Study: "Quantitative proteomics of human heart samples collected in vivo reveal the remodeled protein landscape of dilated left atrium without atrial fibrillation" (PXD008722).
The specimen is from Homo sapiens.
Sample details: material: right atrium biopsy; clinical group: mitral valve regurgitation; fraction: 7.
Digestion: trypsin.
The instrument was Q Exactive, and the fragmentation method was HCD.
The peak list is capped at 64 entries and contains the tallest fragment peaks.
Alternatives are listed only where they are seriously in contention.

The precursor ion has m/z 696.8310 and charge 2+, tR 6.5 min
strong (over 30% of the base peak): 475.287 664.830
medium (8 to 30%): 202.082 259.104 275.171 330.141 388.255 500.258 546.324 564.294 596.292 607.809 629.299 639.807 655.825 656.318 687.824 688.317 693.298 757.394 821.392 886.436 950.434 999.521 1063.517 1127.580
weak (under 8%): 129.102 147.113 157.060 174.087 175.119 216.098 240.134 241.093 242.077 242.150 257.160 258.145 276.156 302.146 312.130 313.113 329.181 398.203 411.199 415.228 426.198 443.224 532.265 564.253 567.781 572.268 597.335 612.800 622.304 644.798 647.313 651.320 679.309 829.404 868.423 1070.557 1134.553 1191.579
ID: NSGALEKENQM[Oxidation]R (0.99)
Elemental formula: C54H93N19O22S | Calculated mass: 1391.6463 Da | Mass error: +0.8 ppm | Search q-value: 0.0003 | From protein: Heme oxygenase 2 (HMOX2, P30519) | Protein's organism: Homo sapiens
Labelled peaks: {"174.087": "a2", "175.119": "y1", "202.082": "b2", "216.098": "internal SGA", "241.093": "b3-H2O", "242.077": "b3-NH3", "242.150": "internal GAL", "259.104": "b3", "302.146": "a4", "312.130": "b4-H2O", "313.113": "b4-NH3", "329.181": "internal SGAL", "330.141": "b4", "411.199": "y6 2+", "415.228": "a5", "426.198": "b5-NH3", "443.224": "b5", "500.258": "y4-CH4SO", "532.265": "y8 2+", "564.253": "y4", "564.294": "y10-CH4SO 2+", "567.781": "y9 2+", "572.268": "b6", "596.292": "y10 2+", "607.809": "y11-CH4SO 2+", "629.299": "y5-CH4SO", "639.807": "y11 2+", "664.830": "parent-CH4SO 2+", "687.824": "parent-H2O 2+", "688.317": "parent-NH3 2+", "693.298": "y5", "757.394": "y6-CH4SO", "821.392": "y6", "829.404": "b8", "886.436": "y7-CH4SO", "950.434": "y7", "999.521": "y8-CH4SO", "1063.517": "y8", "1070.557": "y9-CH4SO", "1127.580": "y10-CH4SO", "1134.553": "y9", "1191.579": "y10"}